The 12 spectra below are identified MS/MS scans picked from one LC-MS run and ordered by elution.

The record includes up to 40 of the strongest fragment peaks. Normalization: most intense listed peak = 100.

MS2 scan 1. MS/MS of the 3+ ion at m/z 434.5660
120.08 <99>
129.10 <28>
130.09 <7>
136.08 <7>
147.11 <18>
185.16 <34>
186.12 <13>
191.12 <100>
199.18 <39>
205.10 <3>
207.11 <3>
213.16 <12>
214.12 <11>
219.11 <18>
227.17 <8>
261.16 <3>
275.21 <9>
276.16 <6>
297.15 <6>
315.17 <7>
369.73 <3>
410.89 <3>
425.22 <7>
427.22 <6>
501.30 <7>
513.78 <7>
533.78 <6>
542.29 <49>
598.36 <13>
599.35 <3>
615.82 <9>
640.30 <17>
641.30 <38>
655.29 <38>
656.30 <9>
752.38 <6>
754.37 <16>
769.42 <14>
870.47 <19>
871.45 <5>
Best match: AFGGVTNGPPEKK [99%]
Taxon: Psylliodes chrysocephalus; Residues the ladder does not order: G4-V5, N7-G8, P10-E11
Peak assignments: 191.12 (a2), 120.08 (imm(F)), 542.29 (y11(2+)), 129.10 (y1-H2O), 870.47 (y8), 219.11 (b2), 147.11 (y1), 769.42 (y7), 598.36 (y5), 214.12 (int GGV), 275.21 (y2), 615.82 (y12(2+)), 513.78 (y10(2+)), 315.17 (int VTN), 501.30 (y4), 130.09 (y1-NH3), 533.78 (y11-NH3(2+)), 752.38 (y7-NH3), 427.22 (y8-NH3(2+)), 297.15 (int VTN-H2O), 410.89 (y12(3+)), 205.10 (int FG)

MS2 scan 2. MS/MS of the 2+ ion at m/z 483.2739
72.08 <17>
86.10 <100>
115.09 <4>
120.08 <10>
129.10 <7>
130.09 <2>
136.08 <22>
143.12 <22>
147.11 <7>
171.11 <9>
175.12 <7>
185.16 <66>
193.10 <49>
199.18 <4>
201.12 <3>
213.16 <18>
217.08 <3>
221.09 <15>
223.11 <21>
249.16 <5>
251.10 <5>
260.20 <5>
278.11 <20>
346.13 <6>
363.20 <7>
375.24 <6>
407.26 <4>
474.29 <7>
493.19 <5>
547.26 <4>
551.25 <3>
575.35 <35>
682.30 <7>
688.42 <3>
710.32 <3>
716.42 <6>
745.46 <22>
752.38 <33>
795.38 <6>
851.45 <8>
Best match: GYGITVISR [99%]
Taxon: Psylliodes chrysocephalus; Residues the ladder does not order: G1-Y2, T5-V6, I7-S8
Peak assignments: 86.10 (imm(L/I)), 185.16 (int VI-CO), 193.10 (a2), 575.35 (y5), 745.46 (y7), 143.12 (int GI-CO), 136.08 (imm(Y)), 278.11 (b3), 213.16 (int VI), 72.08 (imm(V)), 221.09 (b2), 171.11 (int GI), 175.12 (y1), 375.24 (y3), 201.12 (int TV)

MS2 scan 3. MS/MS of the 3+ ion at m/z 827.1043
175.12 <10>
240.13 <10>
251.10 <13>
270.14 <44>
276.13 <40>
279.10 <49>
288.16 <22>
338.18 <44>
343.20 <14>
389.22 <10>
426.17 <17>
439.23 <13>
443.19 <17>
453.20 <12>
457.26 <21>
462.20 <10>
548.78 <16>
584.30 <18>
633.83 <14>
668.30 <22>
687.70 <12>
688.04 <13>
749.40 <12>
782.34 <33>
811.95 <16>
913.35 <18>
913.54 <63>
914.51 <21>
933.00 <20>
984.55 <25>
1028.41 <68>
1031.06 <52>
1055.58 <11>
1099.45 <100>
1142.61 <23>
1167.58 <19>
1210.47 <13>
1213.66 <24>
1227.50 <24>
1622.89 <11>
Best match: LSSMPVGGGAPAAAVASAAPAAAAEQKK [90%]
Taxon: Psylliodes chrysocephalus; Residues the ladder does not order: L1-S3, P5-V6, G7-A10, P11-A14, P20-K28
Peak assignments: 1031.06 (y24(2+)), 270.14 (b3-H2O), 984.55 (y10), 1213.66 (y13), 1142.61 (y12), 288.16 (b3), 457.26 (y9(2+)), 933.00 (y22(2+)), 1167.58 (b14), 811.95 (y18(2+)), 439.23 (int PVGGGA), 1055.58 (y11), 1622.89 (y18), 240.13 (int APA)

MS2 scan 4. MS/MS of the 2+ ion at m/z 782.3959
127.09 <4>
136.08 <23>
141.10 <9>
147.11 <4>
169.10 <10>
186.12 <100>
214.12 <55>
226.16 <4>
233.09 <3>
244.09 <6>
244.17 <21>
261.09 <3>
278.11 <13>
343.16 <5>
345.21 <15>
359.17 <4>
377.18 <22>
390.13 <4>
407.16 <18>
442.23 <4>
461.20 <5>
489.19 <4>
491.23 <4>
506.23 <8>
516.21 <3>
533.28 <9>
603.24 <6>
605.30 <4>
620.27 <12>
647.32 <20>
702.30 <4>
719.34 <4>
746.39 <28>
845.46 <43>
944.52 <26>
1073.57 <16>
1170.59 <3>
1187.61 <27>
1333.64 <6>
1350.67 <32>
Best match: NVYNEVVVNGMTPK [99%]
Taxon: Psylliodes chrysocephalus; Residues the ladder does not order: N1-V2, G10-M11
Peak assignments: 186.12 (a2), 214.12 (b2), 845.46 (y8), 1350.67 (y12), 746.39 (y7), 1187.61 (y11), 944.52 (y9), 136.08 (imm(Y)), 377.18 (b3), 244.17 (y2), 647.32 (y6), 407.16 (int YNE), 1073.57 (y10), 345.21 (y3), 278.11 (int YN), 620.27 (b5), 533.28 (y5), 506.23 (int VYNE), 603.24 (b5-NH3), 1333.64 (y12-NH3), 244.09 (int NE), 343.16 (int NEV), 719.34 (b6), 442.23 (int NEVV), 491.23 (b4), 147.11 (y1), 702.30 (b6-NH3), 359.17 (b3-H2O), 226.16 (y2-H2O), 1170.59 (y11-NH3)

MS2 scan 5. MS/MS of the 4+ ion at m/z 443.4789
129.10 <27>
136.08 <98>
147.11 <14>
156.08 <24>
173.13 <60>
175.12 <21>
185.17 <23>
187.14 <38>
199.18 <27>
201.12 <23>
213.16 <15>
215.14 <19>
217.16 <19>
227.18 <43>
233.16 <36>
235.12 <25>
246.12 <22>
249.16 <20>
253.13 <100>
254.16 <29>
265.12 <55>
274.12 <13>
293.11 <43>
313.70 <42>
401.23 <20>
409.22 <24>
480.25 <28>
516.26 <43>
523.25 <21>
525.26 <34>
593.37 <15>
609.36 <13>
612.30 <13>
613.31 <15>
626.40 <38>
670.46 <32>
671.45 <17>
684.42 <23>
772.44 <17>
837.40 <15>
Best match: RPFDPLAHDLEASFR [99%]
Taxon: Psylliodes chrysocephalus; Residues the ladder does not order: R1-P2, A7-H8, L10-E11, S13-F14
Peak assignments: 516.26 (b4), 525.26 (b9(2+)), 254.16 (b2), 480.25 (y4), 409.22 (y3), 523.25 (y9(2+)), 175.12 (y1), 401.23 (b3), 613.31 (b5), 837.40 (y7)

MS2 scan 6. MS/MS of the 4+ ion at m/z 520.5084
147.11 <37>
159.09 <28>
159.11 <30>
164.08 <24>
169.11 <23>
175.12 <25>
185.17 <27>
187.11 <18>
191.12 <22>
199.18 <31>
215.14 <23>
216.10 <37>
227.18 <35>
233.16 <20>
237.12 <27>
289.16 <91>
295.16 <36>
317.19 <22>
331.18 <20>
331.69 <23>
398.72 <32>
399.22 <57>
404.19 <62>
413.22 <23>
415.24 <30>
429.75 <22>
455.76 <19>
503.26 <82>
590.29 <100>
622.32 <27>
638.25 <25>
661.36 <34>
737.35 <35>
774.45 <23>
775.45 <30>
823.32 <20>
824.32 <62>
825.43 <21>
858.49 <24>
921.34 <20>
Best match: FEDHTKDVLSVAFSVDNR [90%]
Taxon: Psylliodes chrysocephalus; Residues the ladder does not order: F1-A12
Peak assignments: 590.29 (y5), 289.16 (y2), 503.26 (y4), 404.19 (y3), 737.35 (y6), 175.12 (y1)

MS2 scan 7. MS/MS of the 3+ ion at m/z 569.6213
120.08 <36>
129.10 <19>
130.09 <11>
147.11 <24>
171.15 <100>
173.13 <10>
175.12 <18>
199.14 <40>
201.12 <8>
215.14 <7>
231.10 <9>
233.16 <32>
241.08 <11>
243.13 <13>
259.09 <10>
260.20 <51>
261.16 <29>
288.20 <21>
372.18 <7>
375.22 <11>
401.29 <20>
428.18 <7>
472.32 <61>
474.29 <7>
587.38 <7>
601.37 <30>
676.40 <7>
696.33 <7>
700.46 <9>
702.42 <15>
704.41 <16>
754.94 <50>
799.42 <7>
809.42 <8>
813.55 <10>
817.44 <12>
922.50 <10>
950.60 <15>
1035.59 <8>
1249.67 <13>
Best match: FLIEEEEDTEAILR [99%]
Taxon: Psylliodes chrysocephalus; Residues the ladder does not order: F1-L2, I3-E7
Peak assignments: 472.32 (y4), 120.08 (imm(F)), 233.16 (a2), 601.37 (y5), 261.16 (b2), 288.20 (y2), 401.29 (y3), 175.12 (y1), 702.42 (y6), 817.44 (y7), 799.42 (y7-H2O), 372.18 (int IEE)

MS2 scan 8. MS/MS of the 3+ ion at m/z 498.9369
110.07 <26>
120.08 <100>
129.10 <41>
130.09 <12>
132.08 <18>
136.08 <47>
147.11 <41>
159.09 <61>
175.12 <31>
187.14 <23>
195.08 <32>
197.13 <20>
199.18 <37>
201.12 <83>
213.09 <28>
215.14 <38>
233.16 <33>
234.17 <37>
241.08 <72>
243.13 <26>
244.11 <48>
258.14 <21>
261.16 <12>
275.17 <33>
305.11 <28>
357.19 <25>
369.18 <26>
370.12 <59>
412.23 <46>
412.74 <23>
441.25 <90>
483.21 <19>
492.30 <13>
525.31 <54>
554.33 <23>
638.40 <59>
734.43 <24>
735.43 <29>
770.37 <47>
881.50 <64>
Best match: EEELLGWLLHQK [99%]
Taxon: Psylliodes chrysocephalus; Residues the ladder does not order: E1-L5
Peak assignments: 441.25 (y7(2+)), 241.08 (b2-H2O), 881.50 (y7), 159.09 (imm(W)), 638.40 (y5), 370.12 (b3-H2O), 525.31 (y4), 244.11 (int GW), 412.23 (y3), 147.11 (y1), 129.10 (y1-H2O), 215.14 (int EL-CO), 275.17 (y2), 110.07 (imm(H)), 243.13 (int EL), 357.19 (int LGW), 412.74 (y6(2+)), 258.14 (y2-NH3), 483.21 (b4-H2O), 130.09 (y1-NH3)

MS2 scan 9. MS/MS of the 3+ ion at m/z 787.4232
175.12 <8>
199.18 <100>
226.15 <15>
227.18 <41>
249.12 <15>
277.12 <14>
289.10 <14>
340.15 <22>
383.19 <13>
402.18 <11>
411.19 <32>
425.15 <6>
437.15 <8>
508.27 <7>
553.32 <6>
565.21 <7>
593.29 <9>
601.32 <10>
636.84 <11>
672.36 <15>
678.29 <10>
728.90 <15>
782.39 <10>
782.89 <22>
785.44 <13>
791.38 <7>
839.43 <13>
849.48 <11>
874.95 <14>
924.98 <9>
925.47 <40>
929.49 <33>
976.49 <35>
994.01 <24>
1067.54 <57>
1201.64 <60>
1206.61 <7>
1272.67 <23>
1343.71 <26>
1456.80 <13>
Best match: LIFEC[Carbamidomethyl]QLLAAPKPEIEWFR [99%]
Taxon: Psylliodes chrysocephalus; Residues the ladder does not order: P11-K12, P13-E16, W17-F18
Peak assignments: 199.18 (a2), 1201.64 (y9), 1067.54 (y17(2+)), 227.18 (b2), 976.49 (y7), 929.49 (y15(2+)), 1343.71 (y11), 994.01 (y16(2+)), 1272.67 (y10), 249.12 (int FE-CO), 672.36 (y11(2+)), 728.90 (y12(2+)), 226.15 (int PK), 277.12 (int FE), 289.10 (int C[Carbamidomethyl]Q), 1456.80 (y12), 785.44 (y13(2+)), 402.18 (int C[Carbamidomethyl]QL), 849.48 (y14(2+)), 636.84 (y10(2+)), 601.32 (y9(2+)), 175.12 (y1), 437.15 (int FEC[Carbamidomethyl]), 508.27 (y3), 565.21 (int FEC[Carbamidomethyl]Q), 791.38 (b6)

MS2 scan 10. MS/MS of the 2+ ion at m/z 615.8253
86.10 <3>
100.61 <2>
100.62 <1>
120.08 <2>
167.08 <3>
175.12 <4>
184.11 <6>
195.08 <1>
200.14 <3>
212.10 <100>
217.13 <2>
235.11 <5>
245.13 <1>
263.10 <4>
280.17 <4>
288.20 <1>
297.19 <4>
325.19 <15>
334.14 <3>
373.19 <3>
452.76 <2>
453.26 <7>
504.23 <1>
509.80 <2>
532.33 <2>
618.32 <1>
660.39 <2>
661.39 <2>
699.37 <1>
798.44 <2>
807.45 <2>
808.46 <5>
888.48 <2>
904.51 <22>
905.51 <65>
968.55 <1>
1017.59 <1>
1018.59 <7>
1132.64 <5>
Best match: DFAVVYEFLK [90%]
Taxon: Psylliodes chrysocephalus; Residues the ladder does not order: D1-F2, Y6-K10
Peak assignments: 235.11 (a2), 263.10 (b2), 334.14 (b3), 86.10 (imm(L/I)), 798.44 (y6), 120.08 (imm(F)), 699.37 (y5), 968.55 (y8)

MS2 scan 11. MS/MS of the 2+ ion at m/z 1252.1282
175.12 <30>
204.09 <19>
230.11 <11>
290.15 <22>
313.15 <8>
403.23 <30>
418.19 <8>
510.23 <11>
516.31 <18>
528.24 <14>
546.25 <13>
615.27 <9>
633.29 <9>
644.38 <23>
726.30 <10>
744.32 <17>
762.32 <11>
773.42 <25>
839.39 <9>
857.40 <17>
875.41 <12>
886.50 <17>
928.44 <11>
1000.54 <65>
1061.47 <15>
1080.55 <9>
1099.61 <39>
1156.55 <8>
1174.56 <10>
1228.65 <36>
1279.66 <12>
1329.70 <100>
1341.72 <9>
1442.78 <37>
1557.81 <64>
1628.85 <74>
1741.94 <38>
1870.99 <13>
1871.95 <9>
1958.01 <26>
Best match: TTQSGASELADITEVNLEQIIDR [99%]
Taxon: Psylliodes chrysocephalus; Residues the ladder does not order: T1-S4, G5-A6
Peak assignments: 1329.70 (y11), 1628.85 (y14), 1000.54 (y8), 1557.81 (y13), 1099.61 (y9), 1741.94 (y15), 1442.78 (y12), 1228.65 (y10), 403.23 (y3), 175.12 (y1), 1958.01 (y17), 773.42 (y6), 644.38 (y5), 290.15 (y2), 516.31 (y4), 886.50 (y7), 744.32 (b8-H2O), 857.40 (b9-H2O), 1061.47 (b11), 528.24 (b6-H2O), 1870.99 (y16), 546.25 (b6), 875.41 (b9), 230.11 (int TQ), 928.44 (b10-H2O), 762.32 (b8), 1174.56 (b12), 615.27 (b7-H2O), 633.29 (b7), 418.19 (b4), 1156.55 (b12-H2O), 313.15 (b3-H2O)

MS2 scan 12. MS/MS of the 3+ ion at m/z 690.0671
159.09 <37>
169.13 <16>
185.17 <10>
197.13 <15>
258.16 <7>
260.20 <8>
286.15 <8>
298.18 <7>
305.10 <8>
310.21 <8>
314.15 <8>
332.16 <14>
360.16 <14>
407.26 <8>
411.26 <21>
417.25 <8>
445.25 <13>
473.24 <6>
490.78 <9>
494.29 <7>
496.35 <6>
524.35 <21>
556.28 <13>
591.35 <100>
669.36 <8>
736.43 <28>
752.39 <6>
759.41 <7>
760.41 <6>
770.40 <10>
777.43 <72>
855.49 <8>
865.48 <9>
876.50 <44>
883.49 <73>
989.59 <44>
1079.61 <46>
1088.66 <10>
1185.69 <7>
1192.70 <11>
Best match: LPSLLPDFPVIVWPSFLK [99%]
Taxon: Psylliodes chrysocephalus; Residues the ladder does not order: L1-S3, P6-D7, L17-K18
Peak assignments: 591.35 (y5), 883.49 (b8), 777.43 (y6), 1079.61 (b10), 876.50 (y7), 989.59 (y8), 159.09 (imm(W)), 736.43 (b7), 411.26 (b4), 524.35 (b5), 169.13 (int PV-CO), 197.13 (int PV), 360.16 (int PDF), 332.16 (int PSF), 445.25 (int PSFL), 556.28 (int PDFPV), 1192.70 (b11), 1088.66 (y9), 865.48 (b8-H2O), 310.21 (int PVI), 260.20 (y2), 669.36 (int PDFPVI), 286.15 (int VW), 314.15 (int PSF-H2O), 407.26 (y3), 855.49 (a8), 258.16 (int VW-CO), 298.18 (b3), 759.41 (y6-H2O), 1185.69 (y10), 494.29 (y4), 473.24 (int LPDF), 496.35 (a5), 760.41 (y6-NH3)

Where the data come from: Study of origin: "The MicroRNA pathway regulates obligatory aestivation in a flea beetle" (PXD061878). The analysed material came from Psylliodes chrysocephalus. Sample details: material: whole body, adult females (pool of 4). The enzyme used for digestion was trypsin. The peptide ions were fragmented by HCD; the mass spectrometer was Q Exactive.